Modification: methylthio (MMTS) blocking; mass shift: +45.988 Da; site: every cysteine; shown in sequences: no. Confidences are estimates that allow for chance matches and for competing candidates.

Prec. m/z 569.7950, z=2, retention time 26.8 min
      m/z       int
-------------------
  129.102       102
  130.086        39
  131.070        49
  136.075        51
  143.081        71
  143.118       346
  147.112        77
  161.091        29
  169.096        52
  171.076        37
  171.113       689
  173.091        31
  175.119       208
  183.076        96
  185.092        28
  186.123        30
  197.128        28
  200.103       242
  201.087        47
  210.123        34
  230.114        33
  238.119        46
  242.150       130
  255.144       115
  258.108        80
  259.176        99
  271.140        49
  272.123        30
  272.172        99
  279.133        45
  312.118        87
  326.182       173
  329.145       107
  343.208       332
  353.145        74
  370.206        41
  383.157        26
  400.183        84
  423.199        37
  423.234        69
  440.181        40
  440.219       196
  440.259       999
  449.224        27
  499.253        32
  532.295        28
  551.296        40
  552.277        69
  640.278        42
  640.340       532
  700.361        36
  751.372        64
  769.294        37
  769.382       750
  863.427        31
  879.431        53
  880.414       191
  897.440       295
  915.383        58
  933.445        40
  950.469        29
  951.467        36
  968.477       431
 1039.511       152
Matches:
* VAAQEAEPAPR 99%
Modified residues: none
Chemical formula: C48H79N15O17
Mass error: -2.1 ppm
Explained intensity: 84%
Bonds covered: 9 of 10
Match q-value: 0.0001
Fragment assignments: 143.081 = AA internal, 143.118 = a2, 169.096 = PA internal, 171.113 = b2, 173.091 = EA-CO internal, 175.119 = y1, 183.076 = EA-H2O internal, 200.103 = AQ internal, 201.087 = EA internal, 230.114 = QE-CO internal, 242.150 = b3, 255.144 = y2-NH3, 258.108 = QE internal, 271.140 = AAQ internal, 272.172 = y2, 326.182 = y3-NH3, 329.145 = AQE internal, 343.208 = y3, 370.206 = b4, 400.183 = AAQE internal, 423.234 = y4-NH3, 440.219 = y8-H2O++, 440.259 = y4, 449.224 = y8++, 499.253 = b5, 551.296 = y5-H2O, 552.277 = b6-H2O, 640.340 = y6, 751.372 = y7-H2O, 769.382 = y7, 879.431 = y8-H2O, 880.414 = y8-NH3, 897.440 = y8, 950.469 = y9-H2O, 968.477 = y9, 1039.511 = y10

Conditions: The biological source of the sample is Marchantia polymorpha. Enzymatic digestion was performed using trypsin. Spectra from Orbitrap Exploris 480, fragmentation method HCD.